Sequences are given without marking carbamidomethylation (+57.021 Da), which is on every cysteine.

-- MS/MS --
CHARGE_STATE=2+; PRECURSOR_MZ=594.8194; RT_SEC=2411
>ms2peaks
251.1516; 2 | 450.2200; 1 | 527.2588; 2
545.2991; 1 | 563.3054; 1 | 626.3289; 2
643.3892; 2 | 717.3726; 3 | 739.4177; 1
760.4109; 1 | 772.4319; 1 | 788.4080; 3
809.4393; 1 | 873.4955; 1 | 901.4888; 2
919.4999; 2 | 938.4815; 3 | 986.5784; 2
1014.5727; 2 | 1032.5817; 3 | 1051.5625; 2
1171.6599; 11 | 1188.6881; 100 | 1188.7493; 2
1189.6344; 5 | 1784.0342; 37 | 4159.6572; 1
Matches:
1. HLEFVLTDSK (0.90)
Monoisotopic mass: 1187.6186 Da | Precursor mass error: +4.7 ppm | Backbone bonds with an ion: 6 of 9 | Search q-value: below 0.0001
Assignments: b2 at 251.1516, y4 at 450.2200, b4 at 527.2588, y5-H2O at 545.2991, y5 at 563.3054, b5 at 626.3289, b6 at 739.4177, y7 at 809.4393, y8 at 938.4815, y9 at 1051.5625

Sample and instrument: Source species: Adineta vaga. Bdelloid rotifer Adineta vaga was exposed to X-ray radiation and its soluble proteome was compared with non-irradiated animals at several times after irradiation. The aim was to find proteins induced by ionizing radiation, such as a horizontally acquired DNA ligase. The sample: material: whole animal soluble protein extract. Digestion enzyme: trypsin. The data come from timsTOF Pro.